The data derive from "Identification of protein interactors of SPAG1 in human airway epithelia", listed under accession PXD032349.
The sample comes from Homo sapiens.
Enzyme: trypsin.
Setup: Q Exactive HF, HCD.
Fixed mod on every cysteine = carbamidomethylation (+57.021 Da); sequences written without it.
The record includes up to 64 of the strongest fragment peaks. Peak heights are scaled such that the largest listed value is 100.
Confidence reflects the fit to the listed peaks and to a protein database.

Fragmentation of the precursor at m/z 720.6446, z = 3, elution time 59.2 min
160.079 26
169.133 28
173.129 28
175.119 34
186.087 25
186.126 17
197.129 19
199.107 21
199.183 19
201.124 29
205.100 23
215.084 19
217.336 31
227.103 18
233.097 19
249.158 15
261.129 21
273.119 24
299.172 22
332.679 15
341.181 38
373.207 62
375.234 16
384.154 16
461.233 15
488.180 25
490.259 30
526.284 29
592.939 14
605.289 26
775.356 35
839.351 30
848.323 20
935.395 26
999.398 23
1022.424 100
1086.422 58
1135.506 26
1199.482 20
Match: MTVDESGQLISCSM(ox)DDTVR 99%
Modifications: oxidation on M14
Formula: C84H142N24O36S3
Share of listed intensity explained: 48%
Backbone bonds with an ion: 9 of 18
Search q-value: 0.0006
Protein's organism: Homo sapiens
Neutral mass: 2158.912 Da
Order taken from the database: M1-T2, V3-L9, S13-M14, T17-V18
Fragment annotation:
160.079 26 unassigned
169.133 28 unassigned
173.129 28 unassigned
175.119 34 y1
186.087 25 unassigned
186.126 17 unassigned
197.129 19 unassigned
199.107 21 unassigned
199.183 19 unassigned
201.124 29 unassigned
205.100 23 a2
215.084 19 b2-H2O
217.336 31 unassigned
227.103 18 unassigned
233.097 19 b2
249.158 15 unassigned
261.129 21 unassigned
273.119 24 internal SGQ
299.172 22 internal GQL
332.679 15 unassigned
341.181 38 unassigned
373.207 62 unassigned
375.234 16 y3
384.154 16 unassigned
461.233 15 unassigned
488.180 25 unassigned
490.259 30 y4
526.284 29 unassigned
592.939 14 unassigned
605.289 26 y5
775.356 35 y7-CH4SO
839.351 30 y7
848.323 20 unassigned
935.395 26 unassigned
999.398 23 y8
1022.424 100 y9-CH4SO
1086.422 58 y9
1135.506 26 y10-CH4SO
1199.482 20 y10